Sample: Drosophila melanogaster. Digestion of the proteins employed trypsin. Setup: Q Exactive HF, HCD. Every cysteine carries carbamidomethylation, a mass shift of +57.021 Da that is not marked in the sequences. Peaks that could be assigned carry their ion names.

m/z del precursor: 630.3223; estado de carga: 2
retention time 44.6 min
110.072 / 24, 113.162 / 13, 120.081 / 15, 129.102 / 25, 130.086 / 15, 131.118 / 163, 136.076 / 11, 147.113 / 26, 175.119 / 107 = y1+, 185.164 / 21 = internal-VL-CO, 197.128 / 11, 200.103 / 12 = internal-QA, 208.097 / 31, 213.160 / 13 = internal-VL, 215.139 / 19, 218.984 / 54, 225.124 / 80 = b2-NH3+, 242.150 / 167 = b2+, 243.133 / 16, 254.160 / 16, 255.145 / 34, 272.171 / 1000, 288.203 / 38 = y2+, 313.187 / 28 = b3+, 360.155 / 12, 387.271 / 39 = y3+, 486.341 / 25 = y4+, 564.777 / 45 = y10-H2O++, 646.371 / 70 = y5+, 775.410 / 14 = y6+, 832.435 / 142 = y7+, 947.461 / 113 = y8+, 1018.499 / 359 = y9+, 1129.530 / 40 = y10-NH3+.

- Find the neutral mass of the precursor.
  The value is 1258.630 Da, the product of (m/z − 1.00728) and 2.

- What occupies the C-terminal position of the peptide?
  It is arginine (R).

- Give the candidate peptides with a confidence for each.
  #1 LQADGECVVLR: 99%

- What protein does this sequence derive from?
  Protein boule (bol, Q24207), residues 89 to 99.